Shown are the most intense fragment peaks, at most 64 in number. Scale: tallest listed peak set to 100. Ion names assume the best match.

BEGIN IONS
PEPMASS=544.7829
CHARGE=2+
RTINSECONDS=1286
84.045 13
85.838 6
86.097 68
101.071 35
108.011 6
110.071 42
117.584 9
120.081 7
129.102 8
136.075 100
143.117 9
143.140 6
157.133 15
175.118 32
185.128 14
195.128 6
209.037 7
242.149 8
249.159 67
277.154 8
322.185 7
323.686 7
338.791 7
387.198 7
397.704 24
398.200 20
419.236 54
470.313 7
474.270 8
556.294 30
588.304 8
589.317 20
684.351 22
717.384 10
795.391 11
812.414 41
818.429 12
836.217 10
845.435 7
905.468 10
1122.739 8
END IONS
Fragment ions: 84.045 Imm-Q-NH3, 86.097 Imm-L/I, 101.071 Imm-Q, 110.071 Imm-H, 120.081 Imm-F, 136.075 Imm-Y, 175.118 y1, 242.149 int. LQ, 249.159 a2, 277.154 b2, 322.185 y2, 387.198 b3-H2O, 398.200 y6-NH3^2, 419.236 y3, 556.294 y4, 684.351 y5, 795.391 y6-NH3, 812.414 y6
Suggested sequence: YLQQHPFR - 99%
Modifications: none | Elemental formula: C51H73N15O12 | Precursor mass error: -4.6 ppm | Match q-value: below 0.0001 | From protein: Putative Universal stress protein (NITMOv2_3831, A0A0K2GGY3) | Location: 167-174 | Precursor neutral mass: 1087.551 Da | Residues the ladder does not order: Y1-L2

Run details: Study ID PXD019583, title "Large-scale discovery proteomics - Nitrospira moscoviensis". In terms of species, the sample is from Nitrospira moscoviensis. Experimental condition: run type: fraction series; strain: M-1; genome: NZ_CP011801.1; material: cells; medium: NOB mineral salts medium with nitrite; setting: membrane bioreactor, steady state; extract: soluble protein fraction, high pH reversed-phase fractionated; fraction: high pH fraction 8. Proteins were subjected to digestion with trypsin. The mass spectrometer used for acquisition was Q Exactive.